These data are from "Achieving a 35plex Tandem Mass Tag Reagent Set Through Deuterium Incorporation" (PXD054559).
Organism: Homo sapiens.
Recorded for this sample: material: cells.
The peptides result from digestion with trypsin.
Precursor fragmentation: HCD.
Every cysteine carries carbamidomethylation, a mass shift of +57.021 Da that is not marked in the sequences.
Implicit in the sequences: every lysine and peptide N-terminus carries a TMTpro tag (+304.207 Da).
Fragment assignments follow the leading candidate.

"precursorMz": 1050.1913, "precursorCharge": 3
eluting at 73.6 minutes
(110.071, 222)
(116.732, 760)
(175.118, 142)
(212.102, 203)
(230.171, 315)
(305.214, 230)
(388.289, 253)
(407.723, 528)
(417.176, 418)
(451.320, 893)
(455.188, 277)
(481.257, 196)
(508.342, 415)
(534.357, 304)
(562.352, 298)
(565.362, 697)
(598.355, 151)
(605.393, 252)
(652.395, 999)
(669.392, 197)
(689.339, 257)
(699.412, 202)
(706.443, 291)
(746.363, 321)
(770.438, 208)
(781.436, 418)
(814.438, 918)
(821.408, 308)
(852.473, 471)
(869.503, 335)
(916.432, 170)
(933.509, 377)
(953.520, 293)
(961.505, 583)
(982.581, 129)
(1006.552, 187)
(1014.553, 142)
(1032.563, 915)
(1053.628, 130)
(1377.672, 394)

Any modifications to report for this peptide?
Affirmative: oxidation on M22.

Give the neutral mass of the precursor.
3147.552 Da, calculated as (m/z − 1.00728) × 3.

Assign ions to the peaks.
{"y1": 451.320, "y2": 598.355, "y3": 669.392, "y4": 770.438, "y5": 933.509, "b3": 562.352, "b4": 699.412, "b5": 814.438, "b5^2": 407.723, "b6": 961.505, "b6^2": 481.257, "b10": 1377.672, "b10^2": 689.339, "b14^2": 916.432, "y3-CH4SO": 605.393, "y4-CH4SO": 706.443, "y5-CH4SO": 869.503, "y7-CH4SO": 1053.628, "a3": 534.357, "int(DFPG)": 417.176, "int(DPNQ)": 455.188, "imm H": 110.071, "whole tag": 305.214}

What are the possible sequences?
* GSIHDFPGFDPNQDAEALYTAM(ox)K, probability 0.99

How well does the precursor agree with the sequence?
+1.7 ppm, based on a calculated m/z of 1050.1896.

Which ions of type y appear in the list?
y1, y2, y3, y4 and y5.